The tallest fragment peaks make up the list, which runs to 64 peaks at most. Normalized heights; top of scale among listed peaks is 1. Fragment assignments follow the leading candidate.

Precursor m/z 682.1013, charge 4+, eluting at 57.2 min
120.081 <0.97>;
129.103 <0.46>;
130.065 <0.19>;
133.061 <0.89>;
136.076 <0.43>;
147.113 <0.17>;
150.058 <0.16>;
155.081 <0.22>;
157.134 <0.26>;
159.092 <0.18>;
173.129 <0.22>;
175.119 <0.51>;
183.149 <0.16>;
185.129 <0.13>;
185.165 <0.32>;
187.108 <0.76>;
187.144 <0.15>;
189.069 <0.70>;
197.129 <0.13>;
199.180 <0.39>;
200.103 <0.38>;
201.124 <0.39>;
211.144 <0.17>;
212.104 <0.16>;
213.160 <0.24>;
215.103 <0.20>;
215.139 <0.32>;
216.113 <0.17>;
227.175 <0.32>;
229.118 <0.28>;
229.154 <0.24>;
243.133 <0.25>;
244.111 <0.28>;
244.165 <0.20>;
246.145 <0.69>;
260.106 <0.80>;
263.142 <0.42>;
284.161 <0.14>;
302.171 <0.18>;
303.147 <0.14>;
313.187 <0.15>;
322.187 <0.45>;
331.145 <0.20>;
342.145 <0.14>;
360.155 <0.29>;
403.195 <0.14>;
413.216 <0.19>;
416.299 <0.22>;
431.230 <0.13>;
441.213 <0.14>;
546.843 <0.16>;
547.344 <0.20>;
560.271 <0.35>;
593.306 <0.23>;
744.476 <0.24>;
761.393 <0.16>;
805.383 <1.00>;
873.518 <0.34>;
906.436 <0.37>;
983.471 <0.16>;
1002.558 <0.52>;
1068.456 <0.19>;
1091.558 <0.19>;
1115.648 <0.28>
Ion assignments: {"y1+": 175.119, "b2+": 189.069, "int(GAA)": 200.103, "b3+": 260.106, "a4+": 303.147, "int(GAAL)": 313.187, "b4+": 331.145, "y3+": 416.299, "y6+": 744.476, "y20+++": 761.393, "y7+": 873.518, "y8+": 1002.558, "y9+": 1115.648}
Peptide call: MGAALTGAESHELQDVLEETNILKR (very likely, 90%)
Modified residues: none
Chemical formula: C115H193N33O41S
Precursor error: +0.3 ppm
Matched intensity: 23%
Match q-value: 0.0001
From protein: Lon protease homolog, mitochondrial (Lonp1, Q8CGK3)
Stretches of unproven order: M1-G2, T6-V16, T20-I22, L23-K24

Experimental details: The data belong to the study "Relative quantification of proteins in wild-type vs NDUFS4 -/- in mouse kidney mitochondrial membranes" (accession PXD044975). The sample is from Mus musculus. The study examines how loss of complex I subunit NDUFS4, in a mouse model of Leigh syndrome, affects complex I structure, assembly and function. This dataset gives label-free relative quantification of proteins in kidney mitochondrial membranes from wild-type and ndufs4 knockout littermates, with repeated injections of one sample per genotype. Conditions of this sample: material: kidney mitochondrial membranes; genotype: Ndufs4 knockout (-/-); health: Leigh syndrome model; time: age 4-5 weeks. The sample was digested using trypsin. MS2 spectra: HCD, acquired on Q Exactive HF.